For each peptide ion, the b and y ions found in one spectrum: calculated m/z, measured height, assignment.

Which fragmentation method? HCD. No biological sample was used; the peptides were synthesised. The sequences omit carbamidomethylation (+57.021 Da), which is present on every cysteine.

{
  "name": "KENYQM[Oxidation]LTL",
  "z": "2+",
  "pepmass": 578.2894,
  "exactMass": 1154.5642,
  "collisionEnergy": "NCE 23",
  "mz_values": [132.102,233.150,332.158,372.188,405.676,462.218,493.269,512.742,535.251,663.310,810.345,923.429,1024.477],
  "intensity_values": [22,60,6,5,42,16,8,100,7,11,30,65,32],
  "assignment": ["y1","y2","b5^2+","b3","b6^2+","b7^2+","y4","b8^2+","b4","b5","b6","b7","b8"]
}

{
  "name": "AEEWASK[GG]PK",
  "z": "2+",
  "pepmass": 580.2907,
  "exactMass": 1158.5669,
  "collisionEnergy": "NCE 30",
  "mz_values": [147.113,201.087,244.166,322.690,330.130,415.730,480.251,486.303,516.209,544.772,573.336,587.246,644.373,674.278,830.452,916.416,959.495],
  "intensity_values": [2,87,45,2,43,6,4,20,11,3,69,8,100,1,68,3,44],
  "assignment": ["y1","b2","y2","y5^2+","b3","y6^2+","y7^2+","y3","b4","y8^2+","y4","b5","y5","b6","y6","b7","y7"]
}

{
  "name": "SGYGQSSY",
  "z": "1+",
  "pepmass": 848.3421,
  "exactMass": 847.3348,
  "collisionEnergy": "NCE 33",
  "mz_values": [182.081,269.113,308.124,365.146,493.204,580.236],
  "intensity_values": [91,76,52,100,31,41],
  "assignment": ["y1","y2","b3","b4","b5","b6"]
}

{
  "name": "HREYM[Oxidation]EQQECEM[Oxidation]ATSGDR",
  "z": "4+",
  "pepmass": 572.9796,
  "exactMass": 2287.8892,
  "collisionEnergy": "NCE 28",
  "mz_values": [175.119,268.127,294.167,347.167,367.158,373.494,377.163,416.509,431.679,434.199,495.709,512.866,535.247,559.738,561.878,606.284,619.240,624.259,704.274,733.309,753.320,768.796,842.313,862.351,877.832,882.362,990.410],
  "intensity_values": [15,4,3,21,3,2,8,11,10,73,32,4,94,51,18,85,3,100,51,3,25,68,29,3,9,9,4],
  "assignment": ["y1","y5^2+","b2","y3","b5^2+","b8^3+","y7^2+","b9^3+","b6^2+","y4","b7^2+","b11^3+","y5","b8^2+","b12^3+","y6","b14^3+","b9^2+","b10^2+","b5","y7","b11^2+","b12^2+","b6","b13^2+","y8","b7"]
}

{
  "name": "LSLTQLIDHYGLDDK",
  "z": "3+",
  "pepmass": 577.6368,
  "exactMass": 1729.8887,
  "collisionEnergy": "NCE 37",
  "mz_values": [147.113,201.123,262.140,314.207,377.167,415.255,424.201,481.714,490.251,538.256,543.314,547.272,594.798,656.398,658.828,709.352,710.336,765.894,809.410,847.394,962.421,1075.505,1188.589,1316.648,1417.696],
  "intensity_values": [35,84,100,2,25,4,9,9,9,9,6,53,17,1,6,23,58,4,6,47,54,52,37,5,7],
  "assignment": ["y1","b2","y2","b3","y3","b4","y7^2+","y8^2+","y4","y9^2+","b5","y5","y10^2+","b6","y11^2+","y12^2+","y6","y13^2+","y14^2+","y7","y8","y9","y10","y11","y12"]
}

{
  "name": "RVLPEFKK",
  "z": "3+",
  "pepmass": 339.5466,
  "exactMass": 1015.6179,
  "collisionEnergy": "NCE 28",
  "mz_values": [147.113,211.642,256.177,275.208,324.689,369.261,422.276,551.319,595.356,648.372,742.425],
  "intensity_values": [22,11,71,15,16,100,21,17,11,21,2],
  "assignment": ["y1","y3^2+","b2","y2","y5^2+","b3","y3","y4","b5","y5","b6"]
}

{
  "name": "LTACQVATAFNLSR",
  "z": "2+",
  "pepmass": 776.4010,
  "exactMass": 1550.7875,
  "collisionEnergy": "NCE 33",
  "mz_values": [175.119,215.139,262.151,286.176,375.235,446.207,489.278,574.265,633.817,636.346,673.334,707.383,808.431,879.468,978.537,1106.595,1266.626,1337.663,1438.711],
  "intensity_values": [9,14,10,2,5,6,12,6,2,20,4,24,45,100,50,28,12,11,1],
  "assignment": ["y1","b2","y2","b3","y3","b4","y4","b5","y11^2+","y5","b6","y6","y7","y8","y9","y10","y11","y12","y13"]
}